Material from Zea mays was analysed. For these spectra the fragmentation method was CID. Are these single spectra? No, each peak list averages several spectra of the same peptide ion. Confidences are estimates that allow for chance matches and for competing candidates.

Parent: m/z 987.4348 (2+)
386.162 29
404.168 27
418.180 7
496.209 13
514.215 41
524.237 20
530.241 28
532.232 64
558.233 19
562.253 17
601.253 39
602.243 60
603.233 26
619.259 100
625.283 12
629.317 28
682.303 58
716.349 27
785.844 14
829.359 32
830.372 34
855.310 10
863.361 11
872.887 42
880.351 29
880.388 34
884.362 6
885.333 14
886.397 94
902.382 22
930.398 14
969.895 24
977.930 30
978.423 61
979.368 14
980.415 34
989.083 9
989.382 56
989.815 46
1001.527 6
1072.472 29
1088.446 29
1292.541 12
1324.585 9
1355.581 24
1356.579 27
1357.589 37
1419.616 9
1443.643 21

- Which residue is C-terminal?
  That is arginine (R).

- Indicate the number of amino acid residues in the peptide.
  Number of residues: 19.

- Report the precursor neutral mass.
  It comes to 1972.855 Da, via (m/z − 1.00728) × 2.

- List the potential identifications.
  NTTSGASPDAWGFGTDSFR
Conf.: 0.99
Could also be: none in contention

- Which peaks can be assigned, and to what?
  386.16 b4-H2O
404.17 b4
514.22 b6-H2O
524.24 y4
532.23 b6
601.25 b7-H2O
602.24 b7-NH3
619.26 b7
625.28 y5
682.30 y6
785.84 y15 2+
829.36 y7
830.37 y7 isotope
884.36 b10-H2O
885.33 b10-NH3
886.40 y8
902.38 b10
930.40 y18 2+
978.42 parent-H2O 2+
1072.47 y9
1088.45 b11
1292.54 b13
1355.58 y12
1356.58 y12 isotope
1357.59 y12 2nd isotope

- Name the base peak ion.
  The annotation at m/z 619.259 is b7, which stands for the first 7 residues (NTTSGAS), charge 1+.

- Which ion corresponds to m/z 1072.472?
  The peak at m/z 1072.472 is the ion y9, which here means the last 9 residues (WGFGTDSFR), charge 1+.